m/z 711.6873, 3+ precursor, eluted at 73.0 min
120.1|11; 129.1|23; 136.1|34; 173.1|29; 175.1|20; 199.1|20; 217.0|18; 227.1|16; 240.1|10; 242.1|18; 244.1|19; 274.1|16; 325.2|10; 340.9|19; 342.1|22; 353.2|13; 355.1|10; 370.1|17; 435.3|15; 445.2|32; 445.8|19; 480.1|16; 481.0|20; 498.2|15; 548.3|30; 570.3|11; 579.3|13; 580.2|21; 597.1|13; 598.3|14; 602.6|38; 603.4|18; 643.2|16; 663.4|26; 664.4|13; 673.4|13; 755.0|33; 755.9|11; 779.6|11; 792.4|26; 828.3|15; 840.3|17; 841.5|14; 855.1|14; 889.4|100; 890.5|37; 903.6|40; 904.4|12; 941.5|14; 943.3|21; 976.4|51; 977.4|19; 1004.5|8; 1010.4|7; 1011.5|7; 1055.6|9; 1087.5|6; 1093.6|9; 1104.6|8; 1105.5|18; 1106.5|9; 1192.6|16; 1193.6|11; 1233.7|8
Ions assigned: imm. F at 120.1 | y1 at 175.1 | b2-NH3 at 240.1 | b3-NH3 at 353.2 | b3 at 370.1 | y3 at 435.3 | y7^2+ at 445.2 | b4 at 498.2 | y4 at 548.3 | b11-H2O^2+ at 570.3 | b5-H2O or b11^2+ at 579.3 | y5 at 663.4 | y5 isotope at 664.4 | y6 at 792.4 | y7 at 889.4 | y7 isotope at 890.5 | b9 at 941.5 | y8 at 976.4 | y8 isotope at 977.4 | b10-H2O at 1010.4 | b10-NH3 at 1011.5 | y9-H2O at 1087.5 | y9 at 1105.5 | y9 isotope at 1106.5 | y10 at 1192.6 | y10 isotope at 1193.6
Peptide matches:
1. QQLQVTGDASESPEDIFIR	0.99
Modifications: none
Chemical formula: C91H145N25O34
Calculated monoisotopic mass: 2132.0386 Da
Backbone bonds with an ion: 11 of 18
Precursor neutral mass: 2132.040 Da
Residues whose order the peaks leave open: Q1-L3, V5-A9, F17-I18

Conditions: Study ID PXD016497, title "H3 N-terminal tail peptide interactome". Sample organism: Xenopus laevis. Conditions of this sample: material: egg extract; extract: biotinylated H3.3 N-terminal tail peptide pull-down, streptavidin beads. Enzymatic digestion was performed using trypsin. Measured on Orbitrap Fusion (HCD). MS2 resolution: low (0.5 m/z tolerance).